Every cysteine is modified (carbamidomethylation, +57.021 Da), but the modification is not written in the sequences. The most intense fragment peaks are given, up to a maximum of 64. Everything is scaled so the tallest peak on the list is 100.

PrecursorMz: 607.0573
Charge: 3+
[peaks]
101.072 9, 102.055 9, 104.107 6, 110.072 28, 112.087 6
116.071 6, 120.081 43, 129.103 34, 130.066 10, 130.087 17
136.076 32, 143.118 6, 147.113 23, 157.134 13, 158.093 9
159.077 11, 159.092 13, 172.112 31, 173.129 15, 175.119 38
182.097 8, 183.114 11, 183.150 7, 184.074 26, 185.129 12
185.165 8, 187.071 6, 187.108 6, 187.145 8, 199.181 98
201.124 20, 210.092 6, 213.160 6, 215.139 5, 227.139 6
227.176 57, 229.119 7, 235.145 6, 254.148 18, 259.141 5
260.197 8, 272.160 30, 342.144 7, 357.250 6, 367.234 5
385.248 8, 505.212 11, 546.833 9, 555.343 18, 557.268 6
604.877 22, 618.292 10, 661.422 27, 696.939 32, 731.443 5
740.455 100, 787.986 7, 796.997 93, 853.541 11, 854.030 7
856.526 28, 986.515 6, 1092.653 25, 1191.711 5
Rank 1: LLISAIVPRPIALVSTR - almost certain, 99%
Modifications: none | Formula: C84H151N23O21 | Precursor error: +2.5 ppm | Share of listed intensity explained: 64% | Organism: Neurospora crassa | Order not fixed by the main ion series: P8-R9, P10-T16
Matched peaks:
y_1 +R 175.119
y_8 856.526
y_10++ +PR 555.343
y_11++ +V 604.877
y_12++ +I 661.422
y_13++ +A 696.939
y_14++ +S 740.455
y_15++ +I 796.997
y_16++ +L 853.541
b_2 +LL 227.176
y_1-NH3 158.093
y_2-NH3 259.141
y_10-NH3 1092.653
y_10-NH3++ 546.833
y_14-H2O++ 731.443
y_15-H2O++ 787.986
a_2 199.181
AI-CO internal 157.134
SA internal 159.077
IS-CO internal 173.129
IS-H2O internal 183.114
AI internal 185.129
IV-CO internal 185.165
VS internal 187.108
IS internal 201.124
IV internal 213.160
ISA-H2O internal 254.148
ISA internal 272.160
LISA internal 385.248
imm. R-NH3 112.087

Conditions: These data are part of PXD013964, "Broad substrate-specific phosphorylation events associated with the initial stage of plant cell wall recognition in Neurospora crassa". The sample was taken from Neurospora crassa. Experimental condition: strain: FGSC 2489; genotype: wild type; medium: Vogel's salts, pre-grown on 2% sucrose; treatment: D-galacturonic acid + L-rhamnose; dose: 1 mM each; time: 2 minute. Proteolysis: trypsin. Instrument used: Q Exactive.